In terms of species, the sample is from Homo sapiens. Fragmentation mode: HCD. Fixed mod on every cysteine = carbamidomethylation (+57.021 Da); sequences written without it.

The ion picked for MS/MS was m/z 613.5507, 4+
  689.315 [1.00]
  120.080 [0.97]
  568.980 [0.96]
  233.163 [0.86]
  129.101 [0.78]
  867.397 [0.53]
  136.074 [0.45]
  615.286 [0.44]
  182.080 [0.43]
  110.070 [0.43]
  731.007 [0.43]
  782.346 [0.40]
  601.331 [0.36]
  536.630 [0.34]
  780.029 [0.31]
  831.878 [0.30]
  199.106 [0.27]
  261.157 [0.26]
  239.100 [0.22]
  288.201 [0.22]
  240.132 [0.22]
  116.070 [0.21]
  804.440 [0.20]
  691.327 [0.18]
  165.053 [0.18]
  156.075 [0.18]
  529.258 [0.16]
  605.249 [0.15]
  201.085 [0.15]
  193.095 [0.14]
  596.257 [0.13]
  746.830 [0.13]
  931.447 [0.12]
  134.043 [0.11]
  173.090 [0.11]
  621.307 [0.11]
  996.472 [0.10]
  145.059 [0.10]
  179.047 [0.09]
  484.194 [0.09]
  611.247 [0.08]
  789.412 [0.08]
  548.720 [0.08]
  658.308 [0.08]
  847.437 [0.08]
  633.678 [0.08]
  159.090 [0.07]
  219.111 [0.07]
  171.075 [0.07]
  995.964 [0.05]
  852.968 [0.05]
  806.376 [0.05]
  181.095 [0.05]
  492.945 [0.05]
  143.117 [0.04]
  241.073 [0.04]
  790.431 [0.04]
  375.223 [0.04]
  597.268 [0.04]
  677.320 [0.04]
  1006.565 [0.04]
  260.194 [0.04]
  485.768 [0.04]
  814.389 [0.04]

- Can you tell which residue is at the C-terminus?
  The residue is aspartate (D).

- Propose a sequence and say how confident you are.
  LFAEEKAVADTRDQADGSRASVD
Posterior probability: 99%
Competing matches: n/a

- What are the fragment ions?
  y1 +D	134.043
y7	691.327
y13++	689.315
y14++ +D	746.830
y15++ +A	782.346
y16++ +V	831.878
y17++ +A	867.397
y18++ +K	931.447
y18+++	621.307
y19++ +E	995.964
y21+++ +AE	731.007
y22+++ +F	780.029
b2 +LF	261.157
b7	789.412
b10-NH3++	529.258
b15-H2O++	814.389
a2	233.163
internal GS	145.059
internal AE-CO	173.090
internal AE	201.085
internal FA	219.111
imm(F)	120.080
y19++ isotope	996.472

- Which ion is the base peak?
  What appears at m/z 689.315 is y13++, namely the last 13 residues (TRDQADGSRASVD), charge 2+.

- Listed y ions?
  y1, y7, y13, y14, y15, y16, y17, y18, y19, y21 and y22.

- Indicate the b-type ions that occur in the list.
  b2 and b7.